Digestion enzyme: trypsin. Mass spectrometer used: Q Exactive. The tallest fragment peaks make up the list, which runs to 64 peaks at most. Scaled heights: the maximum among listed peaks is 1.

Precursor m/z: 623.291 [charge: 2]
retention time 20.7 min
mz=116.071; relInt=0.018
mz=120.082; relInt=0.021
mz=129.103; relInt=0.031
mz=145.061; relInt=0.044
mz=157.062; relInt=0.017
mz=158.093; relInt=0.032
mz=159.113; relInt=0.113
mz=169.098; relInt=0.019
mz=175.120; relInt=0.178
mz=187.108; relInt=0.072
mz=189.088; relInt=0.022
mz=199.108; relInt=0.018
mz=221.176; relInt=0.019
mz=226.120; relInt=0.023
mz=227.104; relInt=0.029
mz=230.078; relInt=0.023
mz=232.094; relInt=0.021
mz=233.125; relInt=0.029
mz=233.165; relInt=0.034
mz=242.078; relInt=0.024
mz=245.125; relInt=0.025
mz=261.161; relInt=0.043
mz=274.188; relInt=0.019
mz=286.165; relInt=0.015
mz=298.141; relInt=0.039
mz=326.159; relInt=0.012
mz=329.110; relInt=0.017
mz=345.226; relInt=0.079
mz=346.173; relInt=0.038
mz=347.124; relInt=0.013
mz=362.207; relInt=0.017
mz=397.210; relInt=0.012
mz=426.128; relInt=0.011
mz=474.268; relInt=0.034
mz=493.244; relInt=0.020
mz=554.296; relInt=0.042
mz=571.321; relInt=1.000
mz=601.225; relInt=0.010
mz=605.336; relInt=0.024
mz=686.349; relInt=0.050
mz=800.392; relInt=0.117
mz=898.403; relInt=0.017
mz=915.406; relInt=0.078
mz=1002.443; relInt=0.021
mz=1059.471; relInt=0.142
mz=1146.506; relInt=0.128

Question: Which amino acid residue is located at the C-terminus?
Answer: Arginine [R].

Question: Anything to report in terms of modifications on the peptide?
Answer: The answer is no.

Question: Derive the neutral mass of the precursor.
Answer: Taking the proton mass 1.00728 off the m/z and then multiplying by 2 gives 1244.567 Da.

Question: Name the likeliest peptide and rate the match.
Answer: VSGSDNDPEAVR (0.99)

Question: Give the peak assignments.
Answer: internal SG (145.061), y1-NH3 (158.093), a2 (159.113), b2-H2O (169.098), y1 (175.120), b2 (187.108), internal PE-CO (199.108), b3-H2O (226.120), internal PE (227.104), internal DN (230.078), internal SGS (232.094), y2 (274.188), internal PEA (298.141), y3 (345.226), internal SGSD (347.124), internal PEAV (397.210), y4 (474.268), y5-NH3 (554.296), y5 (571.321), y6 (686.349), y7 (800.392), y9 (1002.443), y10 (1059.471), y11 (1146.506)

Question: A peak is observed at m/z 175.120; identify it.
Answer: Ion y1 is the peak at m/z 175.120: the last residue (R), charge 1+.

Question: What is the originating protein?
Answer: Uncharacterized protein (HMPREF9195_00981, A0AA87NR40, Treponema medium), residues 263 to 274.